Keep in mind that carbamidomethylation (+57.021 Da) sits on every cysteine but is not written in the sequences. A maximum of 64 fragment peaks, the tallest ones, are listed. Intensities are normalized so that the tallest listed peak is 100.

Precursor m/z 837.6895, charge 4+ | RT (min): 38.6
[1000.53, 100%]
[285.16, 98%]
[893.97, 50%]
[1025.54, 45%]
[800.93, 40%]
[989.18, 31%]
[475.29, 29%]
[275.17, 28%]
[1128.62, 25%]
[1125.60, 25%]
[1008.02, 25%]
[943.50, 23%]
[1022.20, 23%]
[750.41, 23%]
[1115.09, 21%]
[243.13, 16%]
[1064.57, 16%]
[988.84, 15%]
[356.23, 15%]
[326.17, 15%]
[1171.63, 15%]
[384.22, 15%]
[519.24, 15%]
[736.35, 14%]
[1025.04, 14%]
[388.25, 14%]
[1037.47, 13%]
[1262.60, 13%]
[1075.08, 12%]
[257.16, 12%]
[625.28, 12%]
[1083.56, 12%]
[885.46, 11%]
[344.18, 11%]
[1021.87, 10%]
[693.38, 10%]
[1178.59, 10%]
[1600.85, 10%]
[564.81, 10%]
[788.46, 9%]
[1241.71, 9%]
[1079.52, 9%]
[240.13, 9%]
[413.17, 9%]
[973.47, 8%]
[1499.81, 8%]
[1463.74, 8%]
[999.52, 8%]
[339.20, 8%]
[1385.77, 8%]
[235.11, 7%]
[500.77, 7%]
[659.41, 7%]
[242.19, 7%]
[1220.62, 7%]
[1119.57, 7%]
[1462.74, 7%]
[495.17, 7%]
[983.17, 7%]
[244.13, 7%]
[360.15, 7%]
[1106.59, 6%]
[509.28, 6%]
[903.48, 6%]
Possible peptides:
- VGQVTDYDKLTLEVWTNGSIKPDEAISLGAK [99%]
Modifications: none | Elemental formula: C149H239N37O50 | Calculated monoisotopic mass: 3346.7297 Da | Error: -0.2 ppm | Intensity explained: 79% | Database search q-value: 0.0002 | Taxon: Acetivibrio thermocellus | Neutral mass: 3346.729 Da | Residues whose order the peaks leave open: G2-Q3, T5-K9, G18-S19, A25-I26, G29-K31
Peak identities: internal KL 242.19; internal LE 243.13; internal DK 244.13; a3 257.16; y3 275.17; b3 285.16; internal TLE-H2O 326.17; internal TLE 344.18; a4 356.23; internal TNGS 360.15; b4 384.22; y4 388.25; internal PDEA 413.17; y5 475.29; internal TDYD 495.17; y10++ 500.77; y11++ 564.81; y7 659.41; y14++ 693.38; y15++ 750.41; y8 788.46; y16++ 800.93; y9-H2O 885.46; y17++ 893.97; y9 903.48; y18++ 943.50; y27+++ 988.84; y27+++ 13C 989.18; y19-NH3++ 999.52; y10 1000.53; y19++ 1008.02; y28+++ 1021.87; y28+++ 13C 1022.20; y20++ 1064.57; y30+++ 1083.56; y21++ 1115.09; b10 1119.57; y11 1128.62; y22++ 1171.63; b11 1220.62; y12 1241.71; y14 1385.77; b13 1462.74; b13 13C 1463.74; y15 1499.81; y16 1600.85

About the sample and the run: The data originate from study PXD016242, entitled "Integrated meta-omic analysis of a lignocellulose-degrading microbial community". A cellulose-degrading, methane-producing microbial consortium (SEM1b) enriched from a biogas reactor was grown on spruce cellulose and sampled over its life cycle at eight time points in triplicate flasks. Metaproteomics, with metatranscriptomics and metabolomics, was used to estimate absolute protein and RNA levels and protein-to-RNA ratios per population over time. The sample: organism: SEM1b microbial consortium (Ruminiclostridium thermocellum, Coprothermobacter proteolyticus, Methanothermobacter thermautotrophicus and others); material: cells from culture; medium: spruce cellulose medium; time: 18 h. Digested with trypsin. The mass spectrometer used was Q Exactive, with HCD as the fragmentation method.